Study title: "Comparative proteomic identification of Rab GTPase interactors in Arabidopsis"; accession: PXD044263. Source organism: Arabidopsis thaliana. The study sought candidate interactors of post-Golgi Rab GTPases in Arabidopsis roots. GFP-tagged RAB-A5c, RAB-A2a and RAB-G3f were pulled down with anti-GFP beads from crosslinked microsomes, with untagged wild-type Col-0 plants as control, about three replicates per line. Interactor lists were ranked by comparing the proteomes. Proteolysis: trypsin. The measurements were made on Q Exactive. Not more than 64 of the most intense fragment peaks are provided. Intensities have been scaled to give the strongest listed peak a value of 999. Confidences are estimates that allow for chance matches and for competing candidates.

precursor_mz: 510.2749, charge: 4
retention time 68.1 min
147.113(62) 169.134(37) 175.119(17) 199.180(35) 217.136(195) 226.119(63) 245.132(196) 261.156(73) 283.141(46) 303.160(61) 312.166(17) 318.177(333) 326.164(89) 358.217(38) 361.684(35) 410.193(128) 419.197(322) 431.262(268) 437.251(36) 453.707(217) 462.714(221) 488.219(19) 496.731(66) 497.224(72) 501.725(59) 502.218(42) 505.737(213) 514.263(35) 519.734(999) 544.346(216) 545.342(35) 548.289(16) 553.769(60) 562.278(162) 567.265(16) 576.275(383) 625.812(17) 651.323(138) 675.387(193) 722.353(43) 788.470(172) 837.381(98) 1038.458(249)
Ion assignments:
- y1+ +K, 147.113
- y2+ +N, 261.156
- y3+ +G, 318.177
- y4+ +I, 431.262
- y5+ +L, 544.346
- y6+ +M, 675.387
- y7+ +I, 788.470
- b4+, 514.263
- b5+ +H, 651.323
- b5++, 326.164
- b6+ +A, 722.353
- b6++, 361.684
- b7+ +D, 837.381
- b7++, 419.197
- b8++ +S, 462.714
- b9+ +N, 1038.458
- b9++, 519.734
- b10++ +I, 576.275
- b11++ +V, 625.812
- b7-H2O++, 410.193
- b8-H2O++, 453.707
- b10-H2O++, 567.265
- IM-CO internal, 217.136
- IM internal, 245.132
- IML internal, 358.217
Proposed peptides: {"ELRDHADSNIVIMLIGNK": "99%"}
Modifications: none; Formula: C87H148N26O28S; Calculated monoisotopic mass: 2037.0677 Da; Mass error: +1.4 ppm; Explained intensity: 82%; Bonds covered: 14 of 17